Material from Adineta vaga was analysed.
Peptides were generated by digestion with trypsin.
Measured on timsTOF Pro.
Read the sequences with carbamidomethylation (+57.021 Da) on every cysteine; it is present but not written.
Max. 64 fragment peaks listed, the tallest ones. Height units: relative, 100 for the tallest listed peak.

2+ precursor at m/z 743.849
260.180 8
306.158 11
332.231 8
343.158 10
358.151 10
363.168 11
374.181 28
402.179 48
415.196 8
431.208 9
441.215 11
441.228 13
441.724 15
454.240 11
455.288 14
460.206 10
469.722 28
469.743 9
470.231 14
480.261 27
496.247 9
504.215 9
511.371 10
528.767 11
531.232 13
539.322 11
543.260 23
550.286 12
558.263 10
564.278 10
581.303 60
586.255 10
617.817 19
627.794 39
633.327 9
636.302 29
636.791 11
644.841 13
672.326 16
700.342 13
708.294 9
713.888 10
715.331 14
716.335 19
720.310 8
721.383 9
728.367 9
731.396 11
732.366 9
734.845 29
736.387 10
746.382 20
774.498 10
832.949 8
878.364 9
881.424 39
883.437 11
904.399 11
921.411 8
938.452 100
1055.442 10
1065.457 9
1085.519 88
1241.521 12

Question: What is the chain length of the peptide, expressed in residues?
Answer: A total of 13 residues.

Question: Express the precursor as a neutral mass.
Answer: 1485.683 Da, found by subtracting 1.00728 from the m/z and multiplying the difference by 2.

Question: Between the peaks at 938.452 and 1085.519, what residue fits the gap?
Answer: Measured gap 147.067 versus residue mass 147.068: a match to phenylalanine (F).

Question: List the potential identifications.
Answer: {"GSAWFGHYTSFAR": 0.99}

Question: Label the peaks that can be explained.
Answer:
ion	m/z
internal GHY	358.151
b7-H2O^2+	363.168
a4	374.181
b4	402.179
y7^2+	441.215
y8^2+	469.722
y4	480.261
b9^2+	504.215
b5-H2O	531.232
y9^2+	543.260
y5-NH3	564.278
y5	581.303
y10-NH3^2+	627.794
y10^2+	636.302
y12^2+	715.331
p-H2O^2+	734.845
y7	881.424
y8-NH3	921.411
y8	938.452
y9	1085.519
b11	1241.521

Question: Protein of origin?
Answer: ubiquitinyl hydrolase 1 (XAT740_LOCUS36523, A0A815P6C9, Adineta ricciae), residues 1019 to 1031; the same sequence is also encoded elsewhere (other genes: 1).